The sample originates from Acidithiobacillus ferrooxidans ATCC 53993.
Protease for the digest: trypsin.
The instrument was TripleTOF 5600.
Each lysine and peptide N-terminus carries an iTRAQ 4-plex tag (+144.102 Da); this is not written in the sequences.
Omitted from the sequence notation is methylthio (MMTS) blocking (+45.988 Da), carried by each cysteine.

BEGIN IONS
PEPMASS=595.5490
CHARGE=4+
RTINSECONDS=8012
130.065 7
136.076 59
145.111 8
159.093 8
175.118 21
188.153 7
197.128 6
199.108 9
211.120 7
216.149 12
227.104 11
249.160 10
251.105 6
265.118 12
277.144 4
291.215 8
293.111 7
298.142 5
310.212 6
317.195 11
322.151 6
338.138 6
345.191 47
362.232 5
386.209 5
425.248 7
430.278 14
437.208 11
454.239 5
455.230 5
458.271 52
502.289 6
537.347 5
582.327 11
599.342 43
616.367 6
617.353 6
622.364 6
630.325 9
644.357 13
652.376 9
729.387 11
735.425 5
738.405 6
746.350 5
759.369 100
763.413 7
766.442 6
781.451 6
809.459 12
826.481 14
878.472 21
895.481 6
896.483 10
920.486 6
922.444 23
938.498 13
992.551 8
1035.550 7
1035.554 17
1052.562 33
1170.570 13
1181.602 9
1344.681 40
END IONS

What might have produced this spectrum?
AELWDYIYEPEARPVLDR [99%]

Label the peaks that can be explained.
Imm-Y = 136.08; Imm-W = 159.09; y1 = 175.12; a1 = 188.15; int(PV) = 197.13; b1 = 216.15; int(YE-28) = 265.12; int(YE) = 293.11; int(PVL) = 310.21; a2 = 317.20; b2 = 345.19; y3-17 = 386.21; a3 = 430.28; int(PEAR) = 454.24; b3 = 458.27; y4 = 502.29; y5-17 = 582.33; y5 = 599.34; b4 = 644.36; y12^2+ = 729.39; b5 = 759.37; y7-17 = 809.46; y7 = 826.48; b6 = 922.44; y8-17 = 938.50; y9-17 = 1035.55; y9 = 1052.56; y10 = 1181.60; y11 = 1344.68

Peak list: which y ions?
y1, y4, y5, y7, y9, y10, y11 and y12.

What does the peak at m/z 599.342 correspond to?
The signal at m/z 599.342 corresponds to y5, namely the last 5 residues (PVLDR), charge 1+.

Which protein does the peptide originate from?
ATP synthase gamma chain (atpG, B5ER43), residues 202 to 219.

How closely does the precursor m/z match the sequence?
The error is -15.1 ppm relative to the theoretical m/z of 595.5580.